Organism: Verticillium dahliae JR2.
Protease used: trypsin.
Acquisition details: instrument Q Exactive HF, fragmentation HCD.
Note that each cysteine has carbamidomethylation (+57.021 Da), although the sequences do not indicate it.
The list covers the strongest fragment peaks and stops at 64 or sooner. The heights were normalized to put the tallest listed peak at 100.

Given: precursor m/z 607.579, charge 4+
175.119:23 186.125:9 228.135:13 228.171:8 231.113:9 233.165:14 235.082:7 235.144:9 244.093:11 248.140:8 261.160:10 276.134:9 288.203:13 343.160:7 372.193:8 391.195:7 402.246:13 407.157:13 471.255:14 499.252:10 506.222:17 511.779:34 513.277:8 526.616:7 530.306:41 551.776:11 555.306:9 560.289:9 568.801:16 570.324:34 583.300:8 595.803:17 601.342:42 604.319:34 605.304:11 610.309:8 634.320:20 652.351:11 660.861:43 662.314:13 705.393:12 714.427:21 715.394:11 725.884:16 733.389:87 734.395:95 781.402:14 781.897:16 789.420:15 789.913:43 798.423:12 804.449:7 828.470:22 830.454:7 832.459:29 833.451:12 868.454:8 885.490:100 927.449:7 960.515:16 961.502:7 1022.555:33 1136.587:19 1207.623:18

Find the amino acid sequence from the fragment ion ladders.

Neutral mass 2426.287 Da (precursor m/z 607.579, 4+).

The y ions, taken from the C-terminus, build up from water plus a proton (19.018):
y1 175.119: +156.101 = R
y2 288.203: +113.084 = L/I
y3 402.246: +114.043 = N
y4 530.306: +128.060 = Q
y5 601.342: +71.036 = A
y6 714.427: +113.085 = L/I
y7 828.470: +114.043 = N
y8 885.490: +57.020 = G
y9 1022.555: +137.065 = H
y10 1136.587: +114.032 = N
y11 1207.623: +71.036 = A
Interval from the last y ion to the full peptide (MH+): 1219.67 = a stretch of undetermined residues

The b ions, taken from the N-terminus, build up from a proton (1.007):
b2 228.171: +227.164 = a gap that may be K + V (this step gives no order)
b? 570.324: +342.153 = a stretch of undetermined residues
b? 733.389: +163.065 = Y
b? 832.459: +99.070 = V
b? 960.515: +128.056 = Q

The complement of y 1207.623 lies 260.16 from b 960.515: a gap that may be F + L/I (this step gives no order)

These steps get as far as [227.164][342.153]YVQ[260.16]ANHGNLAQNLR, leaving the gaps open. Read L as L or I.

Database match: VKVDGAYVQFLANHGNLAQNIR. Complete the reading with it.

227.164: VK, 227.163 by calculation
342.153: VDGA, 342.154 by calculation
260.16: FL, 260.152 by calculation
Whole peptide: calculated 2426.282 Da, measured 2426.287.

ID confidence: 99%
Annotation:
175.119	y(1)+
228.135	VQ internal
228.171	b(2)+
233.165	FL-CO internal
244.093	DGA internal
248.140	QF-CO internal
261.160	FL internal
276.134	QF internal
288.203	y(2)+
343.160	VDGA internal
391.195	YVQ internal
402.246	y(3)+
407.157	DGAY internal
511.779	y(9)++
513.277	y(4)-NH3+
530.306	y(4)+
560.289	y(10)-NH3++
568.801	y(10)++
570.324	b(6)+
595.803	y(11)-NH3++
601.342	y(5)+
604.319	y(11)++
652.351	y(12)-NH3++
660.861	y(12)++
705.393	a(7)+
714.427	y(6)+
725.884	y(13)-NH3++
733.389	b(7)+
734.395	y(13)++
789.913	y(14)-NH3++
798.423	y(14)++
828.470	y(7)+
832.459	b(8)+
885.490	y(8)+
960.515	b(9)+
1022.555	y(9)+
1136.587	y(10)+
1207.623	y(11)+